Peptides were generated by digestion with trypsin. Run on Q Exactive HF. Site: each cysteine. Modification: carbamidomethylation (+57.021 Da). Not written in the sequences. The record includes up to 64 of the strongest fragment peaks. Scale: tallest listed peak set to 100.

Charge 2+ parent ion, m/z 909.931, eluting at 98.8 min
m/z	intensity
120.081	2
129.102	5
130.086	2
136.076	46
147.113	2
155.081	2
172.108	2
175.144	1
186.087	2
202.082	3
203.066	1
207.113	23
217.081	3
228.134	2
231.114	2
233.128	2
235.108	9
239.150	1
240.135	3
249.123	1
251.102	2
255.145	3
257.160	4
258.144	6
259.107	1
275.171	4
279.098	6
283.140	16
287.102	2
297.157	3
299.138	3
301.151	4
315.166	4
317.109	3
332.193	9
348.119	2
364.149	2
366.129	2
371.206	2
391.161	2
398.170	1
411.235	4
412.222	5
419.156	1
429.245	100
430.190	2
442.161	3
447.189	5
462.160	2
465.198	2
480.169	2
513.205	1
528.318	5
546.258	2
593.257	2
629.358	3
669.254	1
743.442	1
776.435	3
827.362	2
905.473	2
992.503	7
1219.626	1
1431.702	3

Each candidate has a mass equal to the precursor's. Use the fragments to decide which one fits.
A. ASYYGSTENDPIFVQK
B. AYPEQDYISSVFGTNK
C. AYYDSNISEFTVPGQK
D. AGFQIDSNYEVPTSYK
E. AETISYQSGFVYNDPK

It is C, AYYDSNISEFTVPGQK.

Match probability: 99%
Fragment ions:
  120.081 immonium F
  129.102 y_1-H2O
  130.086 y_1-NH3
  136.076 immonium Y
  147.113 y_1
  155.081 PG internal
  186.087 GQ internal
  202.082 SN internal
  203.066 DS internal
  207.113 a_2
  217.081 SE internal
  228.134 NI internal
  231.114 FT-H2O internal
  235.108 b_2
  249.123 FT internal
  251.102 YD-CO internal
  257.160 y_2-H2O
  258.144 y_2-NH3
  275.171 y_2
  279.098 YD internal
  283.140 PGQ internal
  315.166 y_3-NH3
  317.109 DSN internal
  332.193 y_3
  348.119 YDS-H2O internal
  364.149 SEF internal
  366.129 YDS internal
  398.170 b_3
  411.235 y_4-H2O
  412.222 y_4-NH3
  429.245 y_4
  430.190 DSNI internal
  442.161 YYD internal
  465.198 SEFT internal
  480.169 YDSN internal
  513.205 b_4
  528.318 y_5
  629.358 y_6
  776.435 y_7
  827.362 b_7
  905.473 y_8
  992.503 y_9
  1219.626 y_11